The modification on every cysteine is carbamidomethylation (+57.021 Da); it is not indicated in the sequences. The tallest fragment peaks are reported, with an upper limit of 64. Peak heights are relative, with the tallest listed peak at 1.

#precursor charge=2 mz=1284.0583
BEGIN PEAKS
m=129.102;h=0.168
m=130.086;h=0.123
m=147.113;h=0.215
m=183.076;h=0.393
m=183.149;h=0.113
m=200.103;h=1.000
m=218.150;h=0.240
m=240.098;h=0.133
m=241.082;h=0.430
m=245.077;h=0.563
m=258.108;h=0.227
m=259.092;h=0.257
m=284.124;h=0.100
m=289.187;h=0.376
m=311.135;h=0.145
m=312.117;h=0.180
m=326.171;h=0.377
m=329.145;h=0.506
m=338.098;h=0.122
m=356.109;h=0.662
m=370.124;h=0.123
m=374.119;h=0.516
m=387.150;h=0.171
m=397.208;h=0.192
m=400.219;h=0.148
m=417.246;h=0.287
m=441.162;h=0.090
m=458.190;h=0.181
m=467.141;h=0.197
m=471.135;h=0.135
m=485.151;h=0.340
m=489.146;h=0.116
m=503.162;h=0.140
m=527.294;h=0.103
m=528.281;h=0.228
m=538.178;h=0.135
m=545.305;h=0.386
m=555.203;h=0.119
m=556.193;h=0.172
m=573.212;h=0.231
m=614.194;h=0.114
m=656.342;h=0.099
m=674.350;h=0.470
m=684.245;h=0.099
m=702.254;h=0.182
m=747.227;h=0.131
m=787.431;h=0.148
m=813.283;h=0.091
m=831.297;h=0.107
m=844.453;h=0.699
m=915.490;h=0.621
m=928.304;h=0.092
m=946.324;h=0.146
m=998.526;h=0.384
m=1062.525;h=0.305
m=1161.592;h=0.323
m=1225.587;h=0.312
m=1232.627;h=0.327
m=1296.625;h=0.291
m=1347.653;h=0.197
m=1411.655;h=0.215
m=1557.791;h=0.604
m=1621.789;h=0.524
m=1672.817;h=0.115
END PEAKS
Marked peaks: 147.11 is y1 | 218.15 is y2 | 289.19 is y3 | 417.25 is y4 | 545.31 is y5 | 674.35 is y6 | 787.43 is y7 | 844.45 is y8 | 915.49 is y9 | 1062.53 is y10 | 1225.59 is y11 | 1296.63 is y12 | 1411.66 is y13 | 1621.79 is y15 | 200.10 is b2 | 329.15 is b3 | 458.19 is b4 | 573.21 is b5 | 702.25 is b6 | 831.30 is b7 | 946.32 is b8 | 129.10 is y1-H2O | 130.09 is y1-NH3 | 400.22 is y4-NH3 | 528.28 is y5-NH3 | 656.34 is y6-H2O | 998.53 is y10-CH4SO | 1161.59 is y11-CH4SO | 1232.63 is y12-CH4SO | 1347.65 is y13-CH4SO | 1557.79 is y15-CH4SO | 1672.82 is y16-CH4SO | 183.08 is b2-NH3 | 311.14 is b3-H2O | 312.12 is b3-NH3 | 441.16 is b4-NH3 | 555.20 is b5-H2O | 556.19 is b5-NH3 | 684.25 is b6-H2O | 813.28 is b7-H2O | 240.10 is int(QE-H2O) | 241.08 is int(EE-H2O) | 245.08 is int(ED) | 258.11 is int(QE) | 259.09 is int(EE) | 326.17 is int(DPL) | 356.11 is int(EED-H2O) | 374.12 is int(EED) | 387.15 is int(QEE) | 397.21 is int(PLDA) | 489.15 is int(DEED) | 503.16 is int(EEDE)
Match: AQEEDEEDPLDAYM[Oxidation]AGLEQQAAK
Probability correct: 99%
Also possible: none in contention
Modified residues: oxidation on M14
Molecular formula: C106H163N27O45S
Theoretical neutral mass: 2566.1017 Da
Share of listed intensity explained: 90%
Stretches of unproven order: A1-Q2, P9-L10

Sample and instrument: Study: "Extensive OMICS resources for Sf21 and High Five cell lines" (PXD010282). The study's record names Spodoptera frugiperda and Trichoplusia ni. Conditions of this sample: strain: Sf21; material: cells; extract: tryptic peptides, high pH reversed-phase prefractionated; method: MaxQuant Andromeda peak list, HCD FTMS. Protease for the digest: trypsin. These are deconvoluted peaks, so an ion of higher charge, the precursor included, can appear at its 1+ m/z.